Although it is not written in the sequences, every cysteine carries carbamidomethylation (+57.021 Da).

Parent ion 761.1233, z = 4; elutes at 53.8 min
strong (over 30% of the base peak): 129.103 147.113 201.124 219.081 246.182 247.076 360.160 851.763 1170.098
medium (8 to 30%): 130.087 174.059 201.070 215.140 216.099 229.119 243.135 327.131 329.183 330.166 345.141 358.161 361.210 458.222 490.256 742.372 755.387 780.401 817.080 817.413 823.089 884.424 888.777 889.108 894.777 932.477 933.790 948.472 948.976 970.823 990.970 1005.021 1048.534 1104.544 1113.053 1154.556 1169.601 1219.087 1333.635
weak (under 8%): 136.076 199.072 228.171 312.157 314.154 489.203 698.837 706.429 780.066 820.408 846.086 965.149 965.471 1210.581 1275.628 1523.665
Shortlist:
#1 MDLESQIESLKEELGSLSRNYEEDVK (99%)
Modifications: none | Calculated mass: 3040.4547 Da | Residues whose order the peaks leave open: S5-Q6, G15-E22
Peak annotations: 129.103 y1-H2O; 130.087 y1-NH3; 136.076 immonium Y; 147.113 y1; 201.124 int. SL; 215.140 int. LE-CO; 216.099 int. SQ; 219.081 a2; 228.171 y2-H2O; 229.119 int. DL; 243.135 int. LE; 246.182 y2; 247.076 b2; 312.157 int. LES-H2O; 327.131 int. ESQ-H2O; 329.183 int. SQI; 330.166 int. LES; 345.141 int. ESQ; 358.161 int. DLE; 360.160 b3; 361.210 y3; 489.203 b4; 490.256 y4; 698.837 y12 2+; 742.372 y19 3+; 755.387 y13 2+; 780.066 y20 3+; 780.401 y20 3+ isotope; 851.763 y22 3+; 884.424 y15 2+; 894.777 y23 3+; 932.477 y24 3+; 948.472 y16 2+; 948.976 y16 2+ isotope; 970.823 y25 3+; 1005.021 y17 2+; 1048.534 y18 2+; 1104.544 y19-NH3 2+; 1113.053 y19 2+; 1169.601 y20 2+; 1170.098 y20 2+ isotope

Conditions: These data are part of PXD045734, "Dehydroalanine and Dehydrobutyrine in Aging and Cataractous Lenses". The sample comes from Homo sapiens. Recorded for this sample: material: lens fiber cells; extract: urea-insoluble fraction; lens region: outer nucleus. Digestion enzyme: trypsin. Which instrument and fragmentation? Q Exactive and HCD.